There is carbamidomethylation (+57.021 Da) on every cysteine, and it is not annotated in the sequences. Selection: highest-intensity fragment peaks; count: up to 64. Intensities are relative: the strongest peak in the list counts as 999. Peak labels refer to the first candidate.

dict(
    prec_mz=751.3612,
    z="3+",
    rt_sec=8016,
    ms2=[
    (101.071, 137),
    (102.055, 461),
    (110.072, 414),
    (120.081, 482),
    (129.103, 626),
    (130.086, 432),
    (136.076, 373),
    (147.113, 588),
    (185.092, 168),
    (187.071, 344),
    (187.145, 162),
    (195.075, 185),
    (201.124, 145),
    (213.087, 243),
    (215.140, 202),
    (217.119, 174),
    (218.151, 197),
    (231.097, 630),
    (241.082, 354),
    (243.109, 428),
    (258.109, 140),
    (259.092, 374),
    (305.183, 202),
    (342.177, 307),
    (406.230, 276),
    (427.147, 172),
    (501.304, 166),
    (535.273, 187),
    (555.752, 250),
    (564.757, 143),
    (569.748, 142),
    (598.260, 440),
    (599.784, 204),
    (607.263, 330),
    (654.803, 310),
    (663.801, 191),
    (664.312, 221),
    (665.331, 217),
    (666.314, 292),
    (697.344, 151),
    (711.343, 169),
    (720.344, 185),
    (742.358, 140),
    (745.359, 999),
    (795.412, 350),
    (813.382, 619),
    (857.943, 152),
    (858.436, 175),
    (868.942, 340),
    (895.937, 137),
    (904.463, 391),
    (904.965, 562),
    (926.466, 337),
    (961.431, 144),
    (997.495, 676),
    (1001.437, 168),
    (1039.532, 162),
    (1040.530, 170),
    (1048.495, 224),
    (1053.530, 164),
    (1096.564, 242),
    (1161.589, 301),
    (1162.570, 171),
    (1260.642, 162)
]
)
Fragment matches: 147.113 y1, 218.151 y2, 305.183 y3, 406.230 y4, 535.273 y5, 666.314 y6, 813.382 y7, 926.466 y8, 1096.564 y10, 795.412 y14 2+, 868.942 y15 2+, 904.463 y16 2+, 997.495 y18 2+, 665.331 y18 3+, 259.092 b2, 607.263 b11 2+, 663.801 b12 2+, 720.344 b13 2+, 129.103 y1-H2O, 130.086 y1-NH3, 201.124 y2-NH3, 895.937 y16-NH3 2+, 241.082 b2-H2O, 427.147 b4-H2O, 1001.437 b9-H2O, 569.748 b10-H2O 2+, 598.260 b11-H2O 2+, 654.803 b12-H2O 2+, 711.343 b13-H2O 2+, 102.055 a1, 231.097 a2, 745.359 p-H2O 3+, 187.071 EG internal, 258.109 GEA internal, 110.072 imm(H), 120.081 imm(F), 904.965 y16 2+ M+1
Candidates:
#1 EEGEAFAREHGLIFMETSAK (99%)
Formula: C98H150N26O33S | Precursor error: +1.7 ppm | Stretches of unproven order: G3-E4, A7-H10

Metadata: The sample material stems from Homo sapiens. The sample: method: Q Exactive, LC-MS/MS. Peptides were generated by digestion with trypsin. Fragmented by HCD.